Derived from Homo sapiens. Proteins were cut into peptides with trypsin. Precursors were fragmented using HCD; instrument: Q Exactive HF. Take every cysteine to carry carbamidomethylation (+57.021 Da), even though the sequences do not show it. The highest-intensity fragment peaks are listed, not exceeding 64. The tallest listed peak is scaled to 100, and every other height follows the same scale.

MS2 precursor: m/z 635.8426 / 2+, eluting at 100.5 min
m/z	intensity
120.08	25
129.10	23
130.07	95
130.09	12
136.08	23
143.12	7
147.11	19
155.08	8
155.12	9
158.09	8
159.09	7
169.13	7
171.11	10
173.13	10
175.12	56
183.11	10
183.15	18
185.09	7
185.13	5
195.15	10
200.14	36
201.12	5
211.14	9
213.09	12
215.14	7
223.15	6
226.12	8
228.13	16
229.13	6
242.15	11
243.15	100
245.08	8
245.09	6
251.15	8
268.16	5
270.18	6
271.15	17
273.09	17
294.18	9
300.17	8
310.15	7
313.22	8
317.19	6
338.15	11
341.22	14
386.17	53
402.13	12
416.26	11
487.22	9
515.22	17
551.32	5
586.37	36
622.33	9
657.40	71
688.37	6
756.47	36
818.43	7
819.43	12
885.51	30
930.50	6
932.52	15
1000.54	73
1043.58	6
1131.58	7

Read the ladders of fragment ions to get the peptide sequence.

With m/z 635.8426 and charge 2+, the precursor has a neutral mass of 1269.671 Da.

y ladder, read from the C-terminal end, beginning with water plus a proton (19.018):
y1 175.12: +156.10 = R
y3 317.19: +142.07 = perhaps A + A
y4 416.26: +99.07 = V
y6 586.37: +170.11 = tentatively A + V, or G + L/I, order unknown
y7 657.40: +71.03 = A
y8 756.47: +99.07 = V
y9 885.51: +129.04 = E
y10 1000.54: +115.03 = D
y11 1131.58: +131.04 = M
Step from the last y ion to MH+: 139.10 = L/I with the terminal +26.02

b series, reading in from the N-terminus, initial value a proton (1.007):
b2 271.15: +270.14 = tentatively N + R, order unknown
b3 386.17: +115.02 = D
b4 515.22: +129.05 = E

The steps fix [+26.0157]-LMDEVA<170.11>V<142.07>R, where a mass stands for residues that they leave open. Leu and Ile weigh the same, so both are written L.

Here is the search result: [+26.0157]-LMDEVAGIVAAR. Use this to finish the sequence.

170.11: GI, 170.106 by calculation
142.07: AA, 142.074 by calculation
Total: 1269.675 Da calculated, 1269.671 Da from the precursor.

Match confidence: 85%
Labelled peaks: int. VA-CO at 143.12, y1-NH3 at 158.09, int. VA at 171.11, y1 at 175.12, int. VAG at 228.13, y2-NH3 at 229.13, int. AGI at 242.15, a2 at 243.15, int. DE at 245.08, int. GIV at 270.18, b2 at 271.15, y3-NH3 at 300.17, y3 at 317.19, int. VAGI at 341.22, b3 at 386.17, y4 at 416.26, a4 at 487.22, b4 at 515.22, y6 at 586.37, y7 at 657.40, y8 at 756.47, y9 at 885.51, y10 at 1000.54, y11 at 1131.58